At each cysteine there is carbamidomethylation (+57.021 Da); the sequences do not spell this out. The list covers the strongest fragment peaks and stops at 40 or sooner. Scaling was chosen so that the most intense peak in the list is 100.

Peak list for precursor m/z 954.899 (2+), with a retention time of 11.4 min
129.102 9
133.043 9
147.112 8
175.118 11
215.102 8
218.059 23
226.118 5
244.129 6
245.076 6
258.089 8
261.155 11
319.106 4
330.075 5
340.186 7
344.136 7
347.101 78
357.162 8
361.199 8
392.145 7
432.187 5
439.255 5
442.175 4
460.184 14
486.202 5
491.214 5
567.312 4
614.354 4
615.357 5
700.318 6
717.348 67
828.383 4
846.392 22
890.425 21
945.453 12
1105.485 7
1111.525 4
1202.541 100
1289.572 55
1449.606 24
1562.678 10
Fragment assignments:
  175.118 y1 +R
  361.199 y2 +W
  717.348 y5 +PCV
  846.392 y6 +E
  945.453 y7 +V
  1105.485 y8 +C
  1202.541 y9 +P
  1289.572 y10 +S
  1449.606 y11 +C
  1562.678 y12 +L
  218.059 b2 +CG
  347.101 b3 +E
  460.184 b4 +L
  700.318 y5-NH3
  828.383 y6-H2O
  442.175 b4-H2O
  133.043 a1
  319.106 a3
  432.187 a4
  258.089 internal PC
  486.202 internal PCVE
Putative peptide: CGELCSPCVEPCVWR
Confidence: 99%
Modified residues: only the fixed ones | Molecular formula: C78H121N23O25S4 | Theoretical neutral mass: 1907.7787 Da | Matched intensity: 78% | Bond coverage: 11 of 14 | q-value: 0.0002 | Precursor neutral mass: 1907.783 Da

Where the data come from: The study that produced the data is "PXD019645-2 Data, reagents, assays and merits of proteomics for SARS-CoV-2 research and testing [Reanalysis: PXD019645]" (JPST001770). Digestion protease: trypsin. Instrument used: Orbitrap Fusion Lumos.